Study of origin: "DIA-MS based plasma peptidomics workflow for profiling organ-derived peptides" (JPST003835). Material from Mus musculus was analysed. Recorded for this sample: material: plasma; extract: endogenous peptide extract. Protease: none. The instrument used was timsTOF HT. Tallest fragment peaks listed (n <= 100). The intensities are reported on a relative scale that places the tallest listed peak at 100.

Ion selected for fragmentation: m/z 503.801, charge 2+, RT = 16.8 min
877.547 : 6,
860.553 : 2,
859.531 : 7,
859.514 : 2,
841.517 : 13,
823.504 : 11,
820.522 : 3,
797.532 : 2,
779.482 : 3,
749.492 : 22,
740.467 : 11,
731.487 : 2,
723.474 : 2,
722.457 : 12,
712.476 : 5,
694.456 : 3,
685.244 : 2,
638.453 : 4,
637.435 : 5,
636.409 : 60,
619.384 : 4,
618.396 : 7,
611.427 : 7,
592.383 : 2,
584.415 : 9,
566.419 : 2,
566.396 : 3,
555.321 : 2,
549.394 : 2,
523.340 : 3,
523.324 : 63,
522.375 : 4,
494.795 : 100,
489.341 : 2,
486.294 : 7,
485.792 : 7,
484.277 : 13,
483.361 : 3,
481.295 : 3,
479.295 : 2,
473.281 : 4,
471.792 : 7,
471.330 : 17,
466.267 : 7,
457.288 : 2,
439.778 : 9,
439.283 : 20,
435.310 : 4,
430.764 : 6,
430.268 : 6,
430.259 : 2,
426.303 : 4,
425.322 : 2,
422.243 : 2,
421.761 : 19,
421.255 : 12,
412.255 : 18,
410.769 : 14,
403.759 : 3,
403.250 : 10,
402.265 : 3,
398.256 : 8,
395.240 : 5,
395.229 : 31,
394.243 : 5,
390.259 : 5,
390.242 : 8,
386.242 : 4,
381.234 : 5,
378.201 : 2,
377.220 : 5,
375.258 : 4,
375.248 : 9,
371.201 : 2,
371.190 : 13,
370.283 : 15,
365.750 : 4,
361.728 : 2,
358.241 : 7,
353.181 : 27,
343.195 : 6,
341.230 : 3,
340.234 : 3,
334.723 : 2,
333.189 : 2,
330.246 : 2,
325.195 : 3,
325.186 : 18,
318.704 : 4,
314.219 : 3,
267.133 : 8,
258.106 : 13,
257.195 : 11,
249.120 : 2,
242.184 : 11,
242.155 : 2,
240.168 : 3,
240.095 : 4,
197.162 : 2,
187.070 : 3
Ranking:
#1 EGALLKKTF 99%
Elemental formula: C47H79N11O13
Monoisotopic mass: 1005.5859 Da
Cleavages seen: 8 of 8
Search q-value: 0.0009
Protein match: Nucleotide sugar transporter SLC35D1 (Slc35d1, A2AKQ0)
Taxon: Mus musculus
Precursor neutral mass: 1005.587 Da
Order taken from the database: none
Peaks accounted for: 267.133: y2, 395.229: y3, 523.324: y4, 636.409: y5, 318.704: y5 2+, 749.492: y6, 375.248: y6 2+, 820.522: y7, 410.769: y7 2+, 877.547: y8, 439.283: y8 2+, 187.070: b2, 258.106: b3, 371.190: b4, 484.277: b5, 740.467: b7, 841.517: b8, 421.255: b8 2+, 249.120: y2-H2O, 377.220: y3-H2O, 378.201: y3-NH3, 618.396: y5-H2O, 619.384: y5-NH3, 731.487: y6-H2O, 859.531: y8-H2O, 430.268: y8-H2O 2+, 430.764: y8-NH3 2+, 240.095: b3-H2O, 353.181: b4-H2O, 466.267: b5-H2O, 722.457: b7-H2O, 361.728: b7-H2O 2+, 823.504: b8-H2O, 412.255: b8-H2O 2+, 343.195: a4, 712.476: a7, 494.795: parent-H2O 2+, 242.184: int(LK), 257.195: int(KK), 370.283: int(LKK), 471.330: int(LKKT), 483.361: int(LLKK)